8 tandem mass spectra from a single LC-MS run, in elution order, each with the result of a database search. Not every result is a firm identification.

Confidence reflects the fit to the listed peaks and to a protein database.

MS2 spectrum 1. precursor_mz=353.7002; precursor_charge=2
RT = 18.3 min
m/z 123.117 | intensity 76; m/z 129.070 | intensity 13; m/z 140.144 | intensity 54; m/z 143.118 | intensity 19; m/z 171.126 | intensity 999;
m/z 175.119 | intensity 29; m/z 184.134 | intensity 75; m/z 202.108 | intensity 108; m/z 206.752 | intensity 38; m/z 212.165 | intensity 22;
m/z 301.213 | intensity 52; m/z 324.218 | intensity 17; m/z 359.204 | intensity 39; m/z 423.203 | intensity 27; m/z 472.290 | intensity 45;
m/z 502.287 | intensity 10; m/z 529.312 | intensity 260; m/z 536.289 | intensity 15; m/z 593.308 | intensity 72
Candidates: unknown

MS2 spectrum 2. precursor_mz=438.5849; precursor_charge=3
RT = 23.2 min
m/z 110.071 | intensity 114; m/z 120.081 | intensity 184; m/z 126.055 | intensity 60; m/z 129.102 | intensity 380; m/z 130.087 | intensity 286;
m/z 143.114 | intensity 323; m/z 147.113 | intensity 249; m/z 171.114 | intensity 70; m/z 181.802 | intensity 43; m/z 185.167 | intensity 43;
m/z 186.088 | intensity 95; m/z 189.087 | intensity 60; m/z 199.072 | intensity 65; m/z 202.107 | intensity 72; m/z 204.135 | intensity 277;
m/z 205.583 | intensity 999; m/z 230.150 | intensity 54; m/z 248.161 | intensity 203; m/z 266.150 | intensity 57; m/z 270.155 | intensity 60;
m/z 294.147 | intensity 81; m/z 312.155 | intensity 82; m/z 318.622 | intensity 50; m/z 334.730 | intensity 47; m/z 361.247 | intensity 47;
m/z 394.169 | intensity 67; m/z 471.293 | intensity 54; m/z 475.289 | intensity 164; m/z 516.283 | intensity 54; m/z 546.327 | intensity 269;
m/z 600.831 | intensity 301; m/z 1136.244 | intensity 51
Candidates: no peptide assigned

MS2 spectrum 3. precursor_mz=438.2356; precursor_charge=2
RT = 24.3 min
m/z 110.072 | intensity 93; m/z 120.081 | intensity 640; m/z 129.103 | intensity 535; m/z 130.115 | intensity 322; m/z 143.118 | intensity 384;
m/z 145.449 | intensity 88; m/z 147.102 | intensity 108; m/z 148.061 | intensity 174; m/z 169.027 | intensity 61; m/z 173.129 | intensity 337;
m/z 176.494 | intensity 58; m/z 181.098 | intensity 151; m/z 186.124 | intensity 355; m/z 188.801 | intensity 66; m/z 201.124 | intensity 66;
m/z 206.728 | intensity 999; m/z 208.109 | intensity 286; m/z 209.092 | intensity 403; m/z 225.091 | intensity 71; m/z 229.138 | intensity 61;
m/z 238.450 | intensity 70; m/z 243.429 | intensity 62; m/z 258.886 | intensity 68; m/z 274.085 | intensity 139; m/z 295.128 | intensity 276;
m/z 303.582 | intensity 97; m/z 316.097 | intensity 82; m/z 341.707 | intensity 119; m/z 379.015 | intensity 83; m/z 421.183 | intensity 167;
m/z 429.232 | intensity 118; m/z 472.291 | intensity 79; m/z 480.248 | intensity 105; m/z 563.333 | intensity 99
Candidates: none found

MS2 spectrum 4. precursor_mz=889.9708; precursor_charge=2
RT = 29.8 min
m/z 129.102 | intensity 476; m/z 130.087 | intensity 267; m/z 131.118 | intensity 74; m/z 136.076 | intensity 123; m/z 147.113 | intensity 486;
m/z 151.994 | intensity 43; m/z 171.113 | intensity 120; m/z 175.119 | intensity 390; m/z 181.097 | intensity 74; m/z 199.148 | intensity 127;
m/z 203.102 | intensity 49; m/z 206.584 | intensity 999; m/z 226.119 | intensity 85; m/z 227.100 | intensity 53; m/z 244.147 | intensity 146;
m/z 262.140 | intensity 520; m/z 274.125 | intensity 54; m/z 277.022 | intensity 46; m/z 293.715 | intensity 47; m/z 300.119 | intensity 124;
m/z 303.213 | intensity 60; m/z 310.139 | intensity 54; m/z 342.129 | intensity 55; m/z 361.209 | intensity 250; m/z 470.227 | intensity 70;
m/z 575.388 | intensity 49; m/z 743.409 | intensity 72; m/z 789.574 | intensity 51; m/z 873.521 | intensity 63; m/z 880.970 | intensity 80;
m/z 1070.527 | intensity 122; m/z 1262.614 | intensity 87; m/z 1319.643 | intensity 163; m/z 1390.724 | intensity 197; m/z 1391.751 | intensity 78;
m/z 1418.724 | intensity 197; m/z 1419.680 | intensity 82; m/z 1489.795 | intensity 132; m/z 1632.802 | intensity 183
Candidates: unassigned

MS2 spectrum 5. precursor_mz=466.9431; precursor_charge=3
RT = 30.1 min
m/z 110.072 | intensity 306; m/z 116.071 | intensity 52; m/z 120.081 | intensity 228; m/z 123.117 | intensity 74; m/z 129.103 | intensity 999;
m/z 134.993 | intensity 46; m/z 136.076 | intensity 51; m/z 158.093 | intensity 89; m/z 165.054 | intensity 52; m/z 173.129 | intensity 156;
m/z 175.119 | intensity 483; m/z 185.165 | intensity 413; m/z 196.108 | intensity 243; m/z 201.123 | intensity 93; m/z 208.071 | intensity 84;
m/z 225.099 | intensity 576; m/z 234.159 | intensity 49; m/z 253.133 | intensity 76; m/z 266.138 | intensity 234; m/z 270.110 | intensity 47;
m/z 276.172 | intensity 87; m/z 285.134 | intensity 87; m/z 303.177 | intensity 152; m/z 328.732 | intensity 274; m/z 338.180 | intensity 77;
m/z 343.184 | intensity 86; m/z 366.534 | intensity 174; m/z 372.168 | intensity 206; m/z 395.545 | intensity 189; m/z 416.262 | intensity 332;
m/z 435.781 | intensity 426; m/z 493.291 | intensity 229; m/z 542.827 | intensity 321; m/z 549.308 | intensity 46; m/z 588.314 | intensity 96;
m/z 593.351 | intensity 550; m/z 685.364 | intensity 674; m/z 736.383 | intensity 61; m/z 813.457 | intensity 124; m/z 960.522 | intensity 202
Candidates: unassigned

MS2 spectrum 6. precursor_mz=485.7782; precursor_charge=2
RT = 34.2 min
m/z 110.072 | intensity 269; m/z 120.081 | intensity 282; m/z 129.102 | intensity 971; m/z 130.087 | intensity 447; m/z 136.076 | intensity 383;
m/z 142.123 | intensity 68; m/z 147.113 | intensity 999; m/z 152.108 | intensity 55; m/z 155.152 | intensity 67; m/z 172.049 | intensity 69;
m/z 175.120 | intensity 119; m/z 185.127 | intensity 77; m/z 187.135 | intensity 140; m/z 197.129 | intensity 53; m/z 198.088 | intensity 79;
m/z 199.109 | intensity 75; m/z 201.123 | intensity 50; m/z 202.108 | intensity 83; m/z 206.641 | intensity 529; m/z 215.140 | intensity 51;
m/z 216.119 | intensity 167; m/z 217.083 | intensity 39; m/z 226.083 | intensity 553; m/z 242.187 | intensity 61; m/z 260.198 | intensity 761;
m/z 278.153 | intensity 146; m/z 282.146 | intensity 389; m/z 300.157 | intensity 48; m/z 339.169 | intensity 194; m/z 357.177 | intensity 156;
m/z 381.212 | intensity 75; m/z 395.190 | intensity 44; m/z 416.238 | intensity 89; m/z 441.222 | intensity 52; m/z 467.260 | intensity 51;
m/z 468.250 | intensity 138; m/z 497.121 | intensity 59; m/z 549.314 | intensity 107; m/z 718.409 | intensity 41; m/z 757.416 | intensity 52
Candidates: unassigned

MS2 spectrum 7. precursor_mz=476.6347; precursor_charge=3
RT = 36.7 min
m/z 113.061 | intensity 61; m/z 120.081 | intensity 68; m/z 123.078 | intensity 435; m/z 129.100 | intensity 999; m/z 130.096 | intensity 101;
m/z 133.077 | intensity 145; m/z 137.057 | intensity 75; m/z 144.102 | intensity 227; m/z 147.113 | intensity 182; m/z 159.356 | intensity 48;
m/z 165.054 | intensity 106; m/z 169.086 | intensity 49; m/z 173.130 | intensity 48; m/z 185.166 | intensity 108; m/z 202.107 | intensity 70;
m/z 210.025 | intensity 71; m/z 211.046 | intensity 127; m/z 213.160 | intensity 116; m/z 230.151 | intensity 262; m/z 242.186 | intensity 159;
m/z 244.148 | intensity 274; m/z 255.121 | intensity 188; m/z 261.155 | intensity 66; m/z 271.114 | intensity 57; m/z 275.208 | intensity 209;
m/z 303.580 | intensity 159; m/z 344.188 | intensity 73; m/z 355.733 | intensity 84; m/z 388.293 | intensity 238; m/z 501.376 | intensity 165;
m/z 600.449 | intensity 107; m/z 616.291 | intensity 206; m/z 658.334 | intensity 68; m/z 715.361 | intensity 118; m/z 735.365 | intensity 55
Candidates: unidentified

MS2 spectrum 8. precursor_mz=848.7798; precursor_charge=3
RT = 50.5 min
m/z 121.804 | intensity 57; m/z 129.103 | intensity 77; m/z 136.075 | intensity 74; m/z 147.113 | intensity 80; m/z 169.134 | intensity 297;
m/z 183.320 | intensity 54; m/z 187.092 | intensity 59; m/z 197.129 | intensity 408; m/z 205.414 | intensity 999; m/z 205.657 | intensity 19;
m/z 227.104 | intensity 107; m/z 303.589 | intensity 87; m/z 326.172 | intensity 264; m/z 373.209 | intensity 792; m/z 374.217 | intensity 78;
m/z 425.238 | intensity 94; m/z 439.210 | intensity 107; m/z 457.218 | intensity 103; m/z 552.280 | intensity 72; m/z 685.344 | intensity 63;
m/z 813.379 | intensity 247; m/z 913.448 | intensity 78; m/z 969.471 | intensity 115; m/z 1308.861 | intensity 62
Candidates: unidentified

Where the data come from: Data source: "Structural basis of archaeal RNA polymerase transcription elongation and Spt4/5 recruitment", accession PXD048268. The sample material stems from Pyrococcus furiosus. Structure-function study of archaeal RNA polymerase and Spt4/5 in Pyrococcus furiosus. Affinity purification-mass spectrometry compared His-tagged RNA polymerase (rpoD-tagged strain) pulldowns with a His-tag-only control strain to identify interacting proteins, four replicates each. Sample details: material: His-tag affinity eluate from cell lysate; genotype: His-tagged rpoD (RNA polymerase subunit D); treatment: pulldown bait: His-tagged RNA polymerase; time: 12 hours growth; medium: half-strength SME with yeast extract, peptone, pyruvate; setting: 95 °C, anaerobic. The proteins underwent trypsin digestion. Note that the instrument was Q Exactive HF.